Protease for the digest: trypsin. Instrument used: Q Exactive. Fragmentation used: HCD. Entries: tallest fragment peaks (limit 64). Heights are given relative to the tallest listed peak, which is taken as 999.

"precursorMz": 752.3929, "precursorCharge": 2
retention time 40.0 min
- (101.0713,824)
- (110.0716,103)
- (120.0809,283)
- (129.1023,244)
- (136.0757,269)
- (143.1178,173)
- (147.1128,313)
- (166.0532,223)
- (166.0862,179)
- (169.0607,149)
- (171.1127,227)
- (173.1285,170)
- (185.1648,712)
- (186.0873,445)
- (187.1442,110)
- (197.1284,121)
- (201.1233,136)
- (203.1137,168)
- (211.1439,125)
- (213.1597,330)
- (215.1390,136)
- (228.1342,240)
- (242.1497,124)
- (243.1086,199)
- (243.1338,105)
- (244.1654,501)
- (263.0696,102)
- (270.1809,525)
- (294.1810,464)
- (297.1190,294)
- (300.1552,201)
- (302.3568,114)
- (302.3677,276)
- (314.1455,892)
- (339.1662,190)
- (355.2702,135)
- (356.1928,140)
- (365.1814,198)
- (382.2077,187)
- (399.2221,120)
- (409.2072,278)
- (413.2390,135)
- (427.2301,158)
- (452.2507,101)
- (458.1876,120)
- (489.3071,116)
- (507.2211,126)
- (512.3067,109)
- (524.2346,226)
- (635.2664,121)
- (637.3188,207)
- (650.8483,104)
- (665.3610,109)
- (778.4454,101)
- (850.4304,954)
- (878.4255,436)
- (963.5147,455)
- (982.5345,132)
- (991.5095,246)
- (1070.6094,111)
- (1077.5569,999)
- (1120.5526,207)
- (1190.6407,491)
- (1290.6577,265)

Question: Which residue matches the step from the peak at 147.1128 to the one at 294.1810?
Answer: Spacing 147.0682 -> phenylalanine (F), residue mass 147.0684.

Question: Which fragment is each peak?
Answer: 101.0713 is immonium Q; 120.0809 is immonium F; 129.1023 is y1-H2O; 147.1128 is y1; 169.0607 is b2-NH3; 185.1648 is internal-LV-CO; 186.0873 is b2; 213.1597 is internal-LV; 228.1342 is internal-LN; 242.1497 is internal-QL; 243.1086 is internal-NQ; 294.1810 is y2; 297.1190 is b3-NH3; 314.1455 is b3; 356.1928 is internal-NQL; 409.2072 is y3; 427.2301 is b4; 458.1876 is internal-NLDD; 524.2346 is y4; 637.3188 is y5; 650.8483 is y11-H2O^2; 850.4304 is y7; 963.5147 is y8; 1077.5569 is y9; 1190.6407 is y10

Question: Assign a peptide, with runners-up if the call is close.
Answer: ANQLNLVNLDDFK - 99%

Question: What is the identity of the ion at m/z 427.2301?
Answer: m/z 427.2301 is assigned as b4, that is, the first 4 residues (ANQL), charge 1+.